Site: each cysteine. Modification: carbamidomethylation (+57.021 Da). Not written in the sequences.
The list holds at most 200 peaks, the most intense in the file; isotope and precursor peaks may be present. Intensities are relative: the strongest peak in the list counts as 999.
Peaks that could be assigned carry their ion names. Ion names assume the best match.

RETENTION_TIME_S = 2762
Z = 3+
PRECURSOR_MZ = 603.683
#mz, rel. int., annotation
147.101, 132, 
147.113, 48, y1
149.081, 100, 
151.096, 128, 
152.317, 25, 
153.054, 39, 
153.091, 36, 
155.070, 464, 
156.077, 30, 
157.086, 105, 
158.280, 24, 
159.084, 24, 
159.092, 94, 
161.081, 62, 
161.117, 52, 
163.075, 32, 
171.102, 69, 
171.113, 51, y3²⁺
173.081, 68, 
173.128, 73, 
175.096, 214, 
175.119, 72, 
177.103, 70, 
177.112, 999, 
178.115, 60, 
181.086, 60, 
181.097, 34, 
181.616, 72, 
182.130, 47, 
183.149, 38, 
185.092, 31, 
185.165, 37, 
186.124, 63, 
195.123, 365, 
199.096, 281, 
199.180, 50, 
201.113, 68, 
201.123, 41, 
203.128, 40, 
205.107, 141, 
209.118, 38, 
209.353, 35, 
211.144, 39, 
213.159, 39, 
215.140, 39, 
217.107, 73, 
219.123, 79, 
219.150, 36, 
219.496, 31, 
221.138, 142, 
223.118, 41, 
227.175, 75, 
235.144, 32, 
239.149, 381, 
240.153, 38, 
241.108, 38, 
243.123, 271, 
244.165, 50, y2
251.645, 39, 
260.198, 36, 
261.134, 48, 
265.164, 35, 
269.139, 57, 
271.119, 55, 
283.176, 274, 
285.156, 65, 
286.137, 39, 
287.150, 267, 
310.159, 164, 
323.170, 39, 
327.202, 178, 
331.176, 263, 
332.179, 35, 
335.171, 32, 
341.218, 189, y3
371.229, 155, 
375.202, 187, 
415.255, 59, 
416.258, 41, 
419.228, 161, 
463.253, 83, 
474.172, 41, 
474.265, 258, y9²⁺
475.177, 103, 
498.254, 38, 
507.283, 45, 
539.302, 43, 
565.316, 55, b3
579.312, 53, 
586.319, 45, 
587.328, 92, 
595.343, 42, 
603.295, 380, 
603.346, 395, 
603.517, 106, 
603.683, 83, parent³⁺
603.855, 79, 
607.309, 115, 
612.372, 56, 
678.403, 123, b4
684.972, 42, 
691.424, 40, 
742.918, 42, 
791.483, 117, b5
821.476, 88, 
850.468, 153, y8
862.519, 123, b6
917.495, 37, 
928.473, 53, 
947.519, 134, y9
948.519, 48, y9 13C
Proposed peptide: K[Biotin]PLILAPPESPVPPK (40%)
Precursor neutral mass: 1808.027 Da

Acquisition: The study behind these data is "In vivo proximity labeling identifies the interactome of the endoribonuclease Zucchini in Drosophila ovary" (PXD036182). Sample species: Drosophila melanogaster. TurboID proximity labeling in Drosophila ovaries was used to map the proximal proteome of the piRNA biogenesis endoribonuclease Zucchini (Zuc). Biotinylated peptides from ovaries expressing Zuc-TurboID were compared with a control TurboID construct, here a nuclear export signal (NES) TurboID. Conditions of this sample: material: ovary; extract: streptavidin-enriched biotinylated peptides. Proteolysis was carried out with trypsin. For these measurements the instrument was Orbitrap Eclipse and fragmentation was done by HCD.